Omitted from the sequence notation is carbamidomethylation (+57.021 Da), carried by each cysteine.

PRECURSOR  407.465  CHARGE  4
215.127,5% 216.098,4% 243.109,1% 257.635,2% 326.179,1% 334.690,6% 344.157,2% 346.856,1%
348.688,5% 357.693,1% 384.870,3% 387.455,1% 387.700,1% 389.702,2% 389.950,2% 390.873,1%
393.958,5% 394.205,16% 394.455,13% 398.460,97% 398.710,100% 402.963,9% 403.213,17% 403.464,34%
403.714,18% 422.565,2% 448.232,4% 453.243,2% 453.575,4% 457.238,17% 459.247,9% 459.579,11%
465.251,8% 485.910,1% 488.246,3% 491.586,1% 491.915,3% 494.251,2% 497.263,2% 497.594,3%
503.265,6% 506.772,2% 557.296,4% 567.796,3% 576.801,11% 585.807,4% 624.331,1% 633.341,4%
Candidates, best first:
1. TNQIGTVNDRLMHK [probable]
Formula: C67H115N23O22S
Share of listed intensity explained: 18%
Cleavages seen: 6 of 13
Measured neutral mass: 1625.831 Da
Residues the ladder does not order: T1-N2, V7-H13
Annotation: 457.238 is b4, 403.213 is prec-NH3^4+, 576.801 is y10-H2O^2+, 402.963 is prec-H2O^4+, 216.098 is b2, 448.232 is y7-H2O^2+, 633.341 is y11-H2O^2+, 585.807 is y10^2+, 557.296 is y9^2+, 506.772 is y8^2+, 494.251 is b13^3+, 344.157 is b3, 390.873 is y10^3+

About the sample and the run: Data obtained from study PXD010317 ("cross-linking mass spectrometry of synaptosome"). Sample source (organism): Mus musculus. Sample conditions: run type: fraction series; strain: C57BL/6; material: hippocampus; extract: synaptosome fraction; treatment: DSSO cross-linking; fraction: SCX fraction 19. For digestion, trypsin was used. Acquired on LTQ Orbitrap Elite with CID.